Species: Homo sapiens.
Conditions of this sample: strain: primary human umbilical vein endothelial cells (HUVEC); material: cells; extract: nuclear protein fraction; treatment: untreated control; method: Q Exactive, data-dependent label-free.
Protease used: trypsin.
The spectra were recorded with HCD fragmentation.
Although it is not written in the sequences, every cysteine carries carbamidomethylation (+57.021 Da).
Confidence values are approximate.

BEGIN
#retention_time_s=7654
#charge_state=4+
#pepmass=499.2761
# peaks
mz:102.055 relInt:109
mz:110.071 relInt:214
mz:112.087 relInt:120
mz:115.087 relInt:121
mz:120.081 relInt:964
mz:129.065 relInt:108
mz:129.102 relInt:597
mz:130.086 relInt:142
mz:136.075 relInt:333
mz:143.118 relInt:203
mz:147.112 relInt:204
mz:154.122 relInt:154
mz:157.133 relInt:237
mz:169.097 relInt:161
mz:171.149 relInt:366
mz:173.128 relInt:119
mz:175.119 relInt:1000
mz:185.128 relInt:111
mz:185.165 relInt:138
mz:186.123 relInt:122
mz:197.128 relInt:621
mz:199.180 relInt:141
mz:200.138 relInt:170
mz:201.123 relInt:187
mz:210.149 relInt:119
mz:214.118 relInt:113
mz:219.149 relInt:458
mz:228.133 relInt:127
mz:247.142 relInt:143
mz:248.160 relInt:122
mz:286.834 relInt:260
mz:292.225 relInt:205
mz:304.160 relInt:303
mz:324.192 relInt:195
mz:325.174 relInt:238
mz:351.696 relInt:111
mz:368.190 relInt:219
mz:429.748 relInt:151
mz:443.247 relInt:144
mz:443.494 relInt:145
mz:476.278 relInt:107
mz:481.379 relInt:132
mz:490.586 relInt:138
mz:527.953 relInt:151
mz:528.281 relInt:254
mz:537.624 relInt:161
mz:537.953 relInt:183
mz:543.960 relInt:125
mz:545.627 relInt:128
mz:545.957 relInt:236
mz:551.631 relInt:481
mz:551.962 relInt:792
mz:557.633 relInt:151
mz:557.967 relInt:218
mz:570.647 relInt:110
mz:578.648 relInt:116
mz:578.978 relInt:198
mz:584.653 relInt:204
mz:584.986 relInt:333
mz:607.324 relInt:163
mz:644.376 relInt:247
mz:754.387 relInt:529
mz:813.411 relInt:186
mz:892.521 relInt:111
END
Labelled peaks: {"y1": 175.119, "y2": 304.160, "y5²⁺": 351.696, "y6²⁺": 429.748, "y6³⁺": 286.834, "y7³⁺": 325.174, "y8³⁺": 368.190, "y13³⁺": 557.633, "y14⁴⁺": 443.247, "b3": 324.192, "b8": 892.521, "b15³⁺": 607.324, "a2": 197.128, "immonium E": 102.055, "immonium R-NH3": 112.087, "y14⁴⁺ 13C": 443.494, "y13³⁺ 13C": 557.967}
Ranking:
1. (pyro)-QLVALLRDEDRLREER, probability 90%
Modified residues: cyclisation to pyroglutamate on the N-terminus
Formula: C84H144N28O28
Precursor mass error: +2.4 ppm
Backbone bonds with an ion: 8 of 15
Protein's organism: Homo sapiens
Measured neutral mass: 1993.075 Da